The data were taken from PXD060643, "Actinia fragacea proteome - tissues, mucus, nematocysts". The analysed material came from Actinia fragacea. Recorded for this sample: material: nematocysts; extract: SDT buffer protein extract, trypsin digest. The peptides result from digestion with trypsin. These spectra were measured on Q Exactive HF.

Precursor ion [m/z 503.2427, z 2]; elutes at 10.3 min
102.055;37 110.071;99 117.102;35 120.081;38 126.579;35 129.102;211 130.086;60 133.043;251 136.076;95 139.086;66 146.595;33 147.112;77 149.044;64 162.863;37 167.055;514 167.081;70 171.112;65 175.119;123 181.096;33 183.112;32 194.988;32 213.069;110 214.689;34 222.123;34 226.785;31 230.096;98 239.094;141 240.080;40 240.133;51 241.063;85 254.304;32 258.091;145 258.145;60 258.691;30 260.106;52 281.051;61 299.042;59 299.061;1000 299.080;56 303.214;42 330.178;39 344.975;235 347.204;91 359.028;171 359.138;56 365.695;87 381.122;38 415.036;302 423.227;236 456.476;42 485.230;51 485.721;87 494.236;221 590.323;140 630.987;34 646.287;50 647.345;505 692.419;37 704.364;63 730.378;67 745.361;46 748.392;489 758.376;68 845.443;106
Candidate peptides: {"C(cam)PTGSGVTAR": "99%"}
Calculated mass: 1004.4709 Da | Precursor mass error: -0.1 ppm | Matched intensity: 38% | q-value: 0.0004
Ions assigned:
102.055;37(?) 110.071;99(?) 117.102;35(?) 120.081;38(?) 126.579;35(?) 129.102;211(?) 130.086;60(?) 133.043;251(a(1)) 136.076;95(?) 139.086;66(?) 146.595;33(?) 147.112;77(?) 149.044;64(?) 162.863;37(?) 167.055;514(?) 167.081;70(?) 171.112;65(?) 175.119;123(y(1)) 181.096;33(?) 183.112;32(?) 194.988;32(?) 213.069;110(?) 214.689;34(?) 222.123;34(?) 226.785;31(?) 230.096;98(a(2)) 239.094;141(?) 240.080;40(b(2)-H2O) 240.133;51(int GVT-H2O) 241.063;85(?) 254.304;32(?) 258.091;145(b(2)) 258.145;60(int GVT) 258.691;30(?) 260.106;52(?) 281.051;61(?) 299.042;59(?) 299.061;1000(?) 299.080;56(?) 303.214;42(?) 330.178;39(y(3)-NH3) 344.975;235(?) 347.204;91(y(3)) 359.028;171(?) 359.138;56(b(3)) 365.695;87(y(8)-H2O^2) 381.122;38(?) 415.036;302(?) 423.227;236(y(9)^2) 456.476;42(?) 485.230;51(?) 485.721;87(?) 494.236;221(p-H2O^2) 590.323;140(y(6)) 630.987;34(?) 646.287;50(?) 647.345;505(y(7)) 692.419;37(?) 704.364;63(?) 730.378;67(y(8)-H2O) 745.361;46(?) 748.392;489(y(8)) 758.376;68(?) 845.443;106(y(9))